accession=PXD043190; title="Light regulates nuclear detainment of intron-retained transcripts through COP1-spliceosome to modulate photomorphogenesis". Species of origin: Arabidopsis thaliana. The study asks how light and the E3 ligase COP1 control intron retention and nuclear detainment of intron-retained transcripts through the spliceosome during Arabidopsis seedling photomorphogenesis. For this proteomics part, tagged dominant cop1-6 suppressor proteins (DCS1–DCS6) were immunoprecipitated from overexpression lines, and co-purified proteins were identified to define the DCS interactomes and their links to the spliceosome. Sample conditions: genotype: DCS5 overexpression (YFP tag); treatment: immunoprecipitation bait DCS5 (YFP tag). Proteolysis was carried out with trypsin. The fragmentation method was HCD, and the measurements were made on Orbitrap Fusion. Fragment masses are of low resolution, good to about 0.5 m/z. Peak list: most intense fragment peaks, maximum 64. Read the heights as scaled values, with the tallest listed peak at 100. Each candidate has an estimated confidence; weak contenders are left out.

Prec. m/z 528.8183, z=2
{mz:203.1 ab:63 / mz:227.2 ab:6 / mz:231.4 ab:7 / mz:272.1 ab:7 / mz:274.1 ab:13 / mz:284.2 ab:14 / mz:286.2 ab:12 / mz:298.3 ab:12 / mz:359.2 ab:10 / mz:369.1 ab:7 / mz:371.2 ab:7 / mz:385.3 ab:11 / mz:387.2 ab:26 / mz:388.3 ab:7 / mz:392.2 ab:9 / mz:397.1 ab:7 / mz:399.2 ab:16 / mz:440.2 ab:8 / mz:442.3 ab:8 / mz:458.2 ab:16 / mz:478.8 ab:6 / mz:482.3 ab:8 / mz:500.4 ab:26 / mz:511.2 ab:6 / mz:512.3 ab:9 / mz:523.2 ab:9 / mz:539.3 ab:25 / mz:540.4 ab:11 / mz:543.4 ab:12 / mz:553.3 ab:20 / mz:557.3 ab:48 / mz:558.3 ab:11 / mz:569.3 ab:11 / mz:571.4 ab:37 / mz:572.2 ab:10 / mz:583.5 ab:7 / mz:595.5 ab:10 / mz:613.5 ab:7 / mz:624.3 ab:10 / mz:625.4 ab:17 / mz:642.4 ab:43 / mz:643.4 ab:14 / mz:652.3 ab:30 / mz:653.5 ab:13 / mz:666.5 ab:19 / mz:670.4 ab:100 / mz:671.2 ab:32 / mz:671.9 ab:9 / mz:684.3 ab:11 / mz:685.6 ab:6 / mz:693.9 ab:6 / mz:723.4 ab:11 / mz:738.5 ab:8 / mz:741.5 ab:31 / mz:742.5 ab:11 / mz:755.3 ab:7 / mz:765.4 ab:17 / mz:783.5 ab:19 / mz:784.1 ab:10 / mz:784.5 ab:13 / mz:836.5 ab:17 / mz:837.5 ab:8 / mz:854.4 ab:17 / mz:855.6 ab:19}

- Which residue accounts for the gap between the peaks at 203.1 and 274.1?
  The peaks are 71.0 apart, matching alanine (A) with residue mass 71.0.

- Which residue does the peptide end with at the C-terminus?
  Alanine [A].

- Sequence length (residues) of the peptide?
  11 residues long.

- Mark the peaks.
  203.1 -> y2+, 274.1 -> y3+, 284.2 -> b3+, 385.3 -> b4+, 387.2 -> y4+, 388.3 -> y4+ isotope, 442.3 -> b5+, 500.4 -> y5+, 539.3 -> b6-H2O+, 540.4 -> b6-H2O+ isotope, 557.3 -> b6+, 558.3 -> b6+ isotope, 652.3 -> b7-H2O+, 653.5 -> b7-H2O+ isotope, 670.4 -> b7+, 671.2 -> b7+ isotope, 755.3 -> y8-H2O+, 765.4 -> b8-H2O+, 783.5 -> b8+, 836.5 -> b9-H2O+, 837.5 -> b9-H2O+ isotope, 854.4 -> b9+

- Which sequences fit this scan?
    VALTGDIIALA - confident

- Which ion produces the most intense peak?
  m/z 670.4 corresponds to b7+, i.e. the first 7 residues (VALTGDI), charge 1+.

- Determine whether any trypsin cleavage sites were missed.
  Missed cleavages: none.

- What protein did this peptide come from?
  Elongation factor G, chloroplastic (CPEFG, Q9SI75), residues 455 to 465 (not unique: other genes encoding it, 3).